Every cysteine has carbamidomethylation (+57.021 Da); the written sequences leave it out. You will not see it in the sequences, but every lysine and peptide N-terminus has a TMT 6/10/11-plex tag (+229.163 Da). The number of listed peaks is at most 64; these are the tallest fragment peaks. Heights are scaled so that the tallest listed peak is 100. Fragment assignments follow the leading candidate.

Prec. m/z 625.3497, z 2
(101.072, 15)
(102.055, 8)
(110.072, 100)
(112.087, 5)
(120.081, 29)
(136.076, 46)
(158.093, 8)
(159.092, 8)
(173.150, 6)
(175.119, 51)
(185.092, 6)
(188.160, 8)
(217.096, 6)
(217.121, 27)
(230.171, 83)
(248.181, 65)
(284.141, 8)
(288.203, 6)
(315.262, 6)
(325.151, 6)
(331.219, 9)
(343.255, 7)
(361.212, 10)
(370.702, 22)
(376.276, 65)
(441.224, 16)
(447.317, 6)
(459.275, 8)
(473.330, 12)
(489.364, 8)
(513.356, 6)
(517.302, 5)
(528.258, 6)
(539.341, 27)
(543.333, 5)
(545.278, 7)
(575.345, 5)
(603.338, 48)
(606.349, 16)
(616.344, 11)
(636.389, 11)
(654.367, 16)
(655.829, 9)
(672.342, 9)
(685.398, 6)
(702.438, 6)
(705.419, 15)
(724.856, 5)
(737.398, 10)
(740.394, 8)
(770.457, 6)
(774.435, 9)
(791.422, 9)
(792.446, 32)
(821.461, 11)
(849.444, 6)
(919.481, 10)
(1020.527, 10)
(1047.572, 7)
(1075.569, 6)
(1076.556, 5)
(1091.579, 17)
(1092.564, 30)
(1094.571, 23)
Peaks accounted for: 175.119 is y1 +R; 545.278 is y4 +SPW; 791.422 is y6 +FV; 919.481 is y7 +Q; 331.219 is b1 +T; 459.275 is b2 +Q; 606.349 is b3 +F; 705.419 is b4 +V; 792.446 is b5 +S; 1075.569 is b7 +PW; 158.093 is y1-NH3; 441.224 is y3-NH3; 528.258 is y4-NH3; 774.435 is b5-H2O; 616.344 is p-H2O(2+); 101.072 is imm Q; 112.087 is imm R-NH3; 120.081 is imm F; 159.092 is imm W; 230.171 is intact tag
Sequence: TQFVSPWR
Confidence: 99%
Could also be: none close
Modifications: only the fixed ones
Chemical formula: C56[13C]4H89N14[15N]O14
Theoretical neutral mass: 1248.6818 Da
Explained intensity: 33%
Bond coverage: 6 of 7
Protein: AP-3 complex subunit beta (Ap3b1, A0ABK0LIE5)
Measured neutral mass: 1248.685 Da
Order not shown by the fragments: P6-W7

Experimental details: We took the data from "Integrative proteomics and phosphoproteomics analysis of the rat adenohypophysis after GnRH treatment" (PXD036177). The sample was sourced from Rattus norvegicus. The digest was prepared with trypsin. Measured on Q Exactive HF (HCD).